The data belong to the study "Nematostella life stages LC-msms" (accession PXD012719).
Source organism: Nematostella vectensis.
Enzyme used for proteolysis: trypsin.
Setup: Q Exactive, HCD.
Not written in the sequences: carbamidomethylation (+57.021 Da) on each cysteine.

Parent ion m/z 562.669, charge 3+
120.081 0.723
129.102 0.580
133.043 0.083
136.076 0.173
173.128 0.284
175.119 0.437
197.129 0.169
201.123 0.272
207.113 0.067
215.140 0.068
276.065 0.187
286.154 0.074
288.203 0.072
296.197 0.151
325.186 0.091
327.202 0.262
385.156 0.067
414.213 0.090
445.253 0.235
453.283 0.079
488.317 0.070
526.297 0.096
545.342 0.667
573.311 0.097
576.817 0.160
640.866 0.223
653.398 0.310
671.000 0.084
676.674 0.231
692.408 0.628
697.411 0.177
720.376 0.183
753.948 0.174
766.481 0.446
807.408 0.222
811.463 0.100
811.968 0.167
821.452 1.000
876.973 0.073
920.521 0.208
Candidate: SLKPVQLVEFGSLLR
Match probability: 0.99
Modified residues: none; Elemental formula: C78H132N20O21; Calculated monoisotopic mass: 1684.9876 Da; Bonds covered: 9 of 14; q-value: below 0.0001; From protein: RNA 3'-terminal phosphate cyclase (NEMVEDRAFT_v1g106626, A7S6R8); Location: 162-176; Observed mass: 1684.985 Da; Stretches of unproven order: S1-L2, K3-Q6, S12-L13
Assigned peaks: 120.081 [immonium F] | 173.128 [a2] | 175.119 [y1] | 197.129 [PV internal] | 201.123 [b2] | 288.203 [y2] | 325.186 [PVQ internal] | 327.202 [b6^2] | 453.283 [KPVQ internal] | 488.317 [y4] | 545.342 [y5] | 653.398 [b6] | 692.408 [y6] | 766.481 [b7] | 821.452 [y7] | 920.521 [y8]